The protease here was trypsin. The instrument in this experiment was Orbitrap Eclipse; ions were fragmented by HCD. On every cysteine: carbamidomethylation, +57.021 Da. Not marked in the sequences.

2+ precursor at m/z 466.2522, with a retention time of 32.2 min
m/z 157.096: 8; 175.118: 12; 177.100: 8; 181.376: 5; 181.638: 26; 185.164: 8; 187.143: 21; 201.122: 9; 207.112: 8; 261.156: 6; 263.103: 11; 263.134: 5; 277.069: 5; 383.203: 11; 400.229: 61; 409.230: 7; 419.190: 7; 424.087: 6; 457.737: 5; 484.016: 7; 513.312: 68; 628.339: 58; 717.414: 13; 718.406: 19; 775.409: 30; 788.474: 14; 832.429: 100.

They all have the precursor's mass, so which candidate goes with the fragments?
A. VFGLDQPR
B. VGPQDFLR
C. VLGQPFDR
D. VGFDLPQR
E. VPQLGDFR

It is D, VGFDLPQR. Matched b and y ions: 4 for A, 4 for B, 2 for C, 8 for D and 2 for E.

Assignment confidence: near certain
Peak identities: 157.096 [b2], 175.118 [y1], 263.103 [internal FD], 383.203 [y3-NH3], 400.229 [y3], 419.190 [b4], 457.737 [precursor-NH3(2+)], 513.312 [y4], 628.339 [y5], 775.409 [y6], 832.429 [y7]